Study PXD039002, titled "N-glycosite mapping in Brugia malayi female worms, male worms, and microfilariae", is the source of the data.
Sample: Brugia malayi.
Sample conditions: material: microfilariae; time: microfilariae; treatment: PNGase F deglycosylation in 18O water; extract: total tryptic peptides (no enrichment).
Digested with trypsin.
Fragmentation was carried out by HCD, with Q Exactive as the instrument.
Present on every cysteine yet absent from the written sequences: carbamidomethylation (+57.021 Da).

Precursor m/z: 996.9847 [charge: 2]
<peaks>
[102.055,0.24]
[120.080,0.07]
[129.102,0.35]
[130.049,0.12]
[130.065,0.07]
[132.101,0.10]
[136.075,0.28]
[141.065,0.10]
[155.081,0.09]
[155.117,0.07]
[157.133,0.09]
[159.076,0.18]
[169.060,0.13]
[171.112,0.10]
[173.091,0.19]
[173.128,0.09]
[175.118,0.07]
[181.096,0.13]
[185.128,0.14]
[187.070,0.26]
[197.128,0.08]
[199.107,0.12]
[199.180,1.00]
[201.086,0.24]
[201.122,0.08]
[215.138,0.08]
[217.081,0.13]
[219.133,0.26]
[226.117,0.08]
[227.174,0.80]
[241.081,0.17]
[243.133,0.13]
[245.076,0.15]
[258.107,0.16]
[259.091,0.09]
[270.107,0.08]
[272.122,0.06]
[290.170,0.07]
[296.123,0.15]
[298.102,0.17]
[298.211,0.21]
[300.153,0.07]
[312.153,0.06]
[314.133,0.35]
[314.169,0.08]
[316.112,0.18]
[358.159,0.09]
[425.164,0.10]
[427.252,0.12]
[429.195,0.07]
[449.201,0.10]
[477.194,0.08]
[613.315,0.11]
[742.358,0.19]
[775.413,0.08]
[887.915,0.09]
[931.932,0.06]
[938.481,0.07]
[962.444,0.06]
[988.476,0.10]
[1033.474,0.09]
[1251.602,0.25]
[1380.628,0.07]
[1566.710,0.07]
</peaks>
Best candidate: LLAEGEEPTDYKDELASL
How sure: almost certain, 99%
Other possibilities: none close
Monoisotopic mass: 1991.9575 Da
Precursor mass error: -1.3 ppm
Explained intensity: 82%
Backbone bonds with an ion: 10 of 17
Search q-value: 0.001
Stretches of unproven order: G5-E6, P8-D10, K12-L15
Ions assigned: 132.101 is y1, 219.133 is y2, 290.170 is y3, 775.413 is y7, 938.481 is y8, 1251.602 is y11, 1566.710 is y14, 227.174 is b2, 298.211 is b3, 427.252 is b4, 613.315 is b6, 742.358 is b7, 887.915 is b16++, 201.122 is y2-H2O, 931.932 is y17-NH3++, 199.180 is a2, 988.476 is parent-NH3++, 141.065 is int AS-H2O, 157.133 is int LA-CO, 159.076 is int AS, 169.060 is int EG-H2O, 171.112 is int PT-CO, 173.091 is int AE-CO, 181.096 is int PT-H2O, 185.128 is int LA, 187.070 is int EG, 199.107 is int PT, 201.086 is int AE, 215.138 is int EL-CO, 217.081 is int TD, 241.081 is int EE-H2O, 243.133 is int EL, 245.076 is int DE, 258.107 is int AEG, 259.091 is int EE, 296.123 is int PTD-H2O, 298.102 is int EGE-H2O, 314.133 is int PTD, 314.169 is int LAE, 316.112 is int EGE, 358.159 is int DEL, 429.195 is int DELA, 477.194 is int PTDY, 102.055 is imm. E, 136.075 is imm. Y